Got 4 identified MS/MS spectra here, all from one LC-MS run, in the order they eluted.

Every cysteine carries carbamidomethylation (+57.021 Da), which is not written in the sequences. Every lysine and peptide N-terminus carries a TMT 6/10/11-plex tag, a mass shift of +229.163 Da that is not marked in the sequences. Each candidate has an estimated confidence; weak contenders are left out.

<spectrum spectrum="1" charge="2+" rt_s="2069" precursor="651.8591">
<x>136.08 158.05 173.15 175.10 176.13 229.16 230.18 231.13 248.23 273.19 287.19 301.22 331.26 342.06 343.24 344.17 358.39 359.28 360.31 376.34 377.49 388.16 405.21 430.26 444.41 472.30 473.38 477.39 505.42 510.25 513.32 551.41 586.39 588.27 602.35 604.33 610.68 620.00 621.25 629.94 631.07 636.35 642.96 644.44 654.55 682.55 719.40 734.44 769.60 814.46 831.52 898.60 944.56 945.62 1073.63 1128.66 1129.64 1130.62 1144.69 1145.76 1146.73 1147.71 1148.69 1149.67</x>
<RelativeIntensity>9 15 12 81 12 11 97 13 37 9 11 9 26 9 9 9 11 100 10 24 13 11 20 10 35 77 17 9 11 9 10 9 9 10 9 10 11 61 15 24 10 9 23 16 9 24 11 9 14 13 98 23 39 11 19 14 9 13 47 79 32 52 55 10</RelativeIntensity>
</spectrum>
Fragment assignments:
b1: 359.28
y7: 831.52
y1: 175.10
b2: 472.30
y8: 944.56
a2: 444.41
a1: 331.26
b4: 682.55
b6: 898.60
prec-H2O 2+: 642.96
y3: 405.21
b2 isotope: 473.38
y5: 621.25
b5: 769.60
b8: 1128.66
y7-NH3: 814.46
y2-NH3: 287.19
y8 isotope: 945.62
b1 isotope: 360.31
y5-NH3: 604.33
b8 isotope: 1129.64
b3-H2O: 551.41
y6: 734.44
What it could be:
* EIPLSETER (prob. 99%)

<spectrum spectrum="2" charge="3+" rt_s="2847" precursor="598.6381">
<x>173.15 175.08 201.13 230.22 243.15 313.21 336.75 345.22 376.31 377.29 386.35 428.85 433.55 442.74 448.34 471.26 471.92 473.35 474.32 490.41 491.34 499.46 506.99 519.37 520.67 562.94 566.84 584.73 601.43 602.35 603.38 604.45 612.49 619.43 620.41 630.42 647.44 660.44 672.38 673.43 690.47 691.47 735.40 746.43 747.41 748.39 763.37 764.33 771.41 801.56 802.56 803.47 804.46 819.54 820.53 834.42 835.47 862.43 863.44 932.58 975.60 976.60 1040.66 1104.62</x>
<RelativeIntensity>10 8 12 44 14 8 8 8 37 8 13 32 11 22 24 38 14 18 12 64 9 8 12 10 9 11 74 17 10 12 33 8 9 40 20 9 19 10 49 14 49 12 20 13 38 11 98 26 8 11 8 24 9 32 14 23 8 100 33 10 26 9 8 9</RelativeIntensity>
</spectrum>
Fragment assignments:
b5: 862.43
b4: 763.37
y2: 490.41
y4: 690.47
y3: 619.43
y1: 376.31
b5 isotope: 863.44
b3: 603.38
y5: 819.54
b4 isotope: 764.33
b6: 975.60
a4: 735.40
y3 isotope: 620.41
y2-NH3: 473.35
y5 isotope: 820.53
y3-NH3: 602.35
y4 isotope: 691.47
y3-H2O: 601.43
y6: 932.58
b6 isotope: 976.60
b7: 1104.62
y2 isotope: 491.34
b1: 345.22
b3 isotope: 604.45
y1 isotope: 377.29
What it could be:
* DEECVLEAENK (prob. 99%)

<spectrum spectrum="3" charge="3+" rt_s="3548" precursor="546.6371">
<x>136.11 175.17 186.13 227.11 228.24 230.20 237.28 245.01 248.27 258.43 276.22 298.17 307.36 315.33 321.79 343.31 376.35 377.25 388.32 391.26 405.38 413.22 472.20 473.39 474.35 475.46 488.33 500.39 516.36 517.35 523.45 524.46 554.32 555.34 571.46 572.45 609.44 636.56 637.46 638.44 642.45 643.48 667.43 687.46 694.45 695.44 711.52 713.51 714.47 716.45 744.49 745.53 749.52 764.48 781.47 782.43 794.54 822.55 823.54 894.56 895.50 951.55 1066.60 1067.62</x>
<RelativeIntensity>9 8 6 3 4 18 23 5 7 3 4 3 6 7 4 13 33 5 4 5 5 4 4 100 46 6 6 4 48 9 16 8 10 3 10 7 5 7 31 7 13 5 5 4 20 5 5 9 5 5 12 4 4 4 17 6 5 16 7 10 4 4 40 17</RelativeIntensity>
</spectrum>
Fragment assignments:
y2: 473.39
b7: 1066.60
y1: 376.35
b3: 637.46
y2 2+: 237.28
b4: 694.45
b7 isotope: 1067.62
b5: 822.55
b1: 343.31
immonium Y: 136.11
b5 isotope: 823.54
b3 isotope: 638.44
a1: 315.33
a3: 609.44
y1 isotope: 377.25
b4 isotope: 695.44
y4: 687.46
b6: 951.55
What it could be:
* LMYGQEDVPK (prob. 99%)

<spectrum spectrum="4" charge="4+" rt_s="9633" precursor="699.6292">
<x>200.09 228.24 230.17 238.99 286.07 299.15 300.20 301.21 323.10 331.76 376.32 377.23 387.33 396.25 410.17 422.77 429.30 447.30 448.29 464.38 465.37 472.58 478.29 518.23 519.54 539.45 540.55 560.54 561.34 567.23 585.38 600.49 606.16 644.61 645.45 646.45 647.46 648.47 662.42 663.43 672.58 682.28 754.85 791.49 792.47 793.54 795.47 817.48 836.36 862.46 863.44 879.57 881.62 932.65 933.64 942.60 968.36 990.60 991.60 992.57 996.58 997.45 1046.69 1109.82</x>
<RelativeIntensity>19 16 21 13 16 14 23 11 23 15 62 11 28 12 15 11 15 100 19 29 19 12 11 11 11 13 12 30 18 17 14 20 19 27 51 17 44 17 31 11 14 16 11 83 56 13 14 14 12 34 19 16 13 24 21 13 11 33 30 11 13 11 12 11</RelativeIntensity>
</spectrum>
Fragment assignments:
y2: 447.30
b5: 791.49
y1: 376.32
y4: 647.46
b6: 862.46
b7: 990.60
b4: 662.42
y3: 560.54
b2: 464.38
b6 isotope: 863.44
y2 isotope: 448.29
y4 isotope: 648.47
y2-H2O: 429.30
y6: 881.62
y7: 996.58
b4 isotope: 663.43
y1 isotope: 377.23
What it could be:
* YAPTEAQLNAVDALIDSM(+15.99)SLAK (prob. 99%)

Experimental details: Organism(s): Homo sapiens. Digestion was done with trypsin. Precursors were fragmented using HCD; instrument: Orbitrap Fusion. Fragment masses are of low resolution, good to about 0.5 m/z.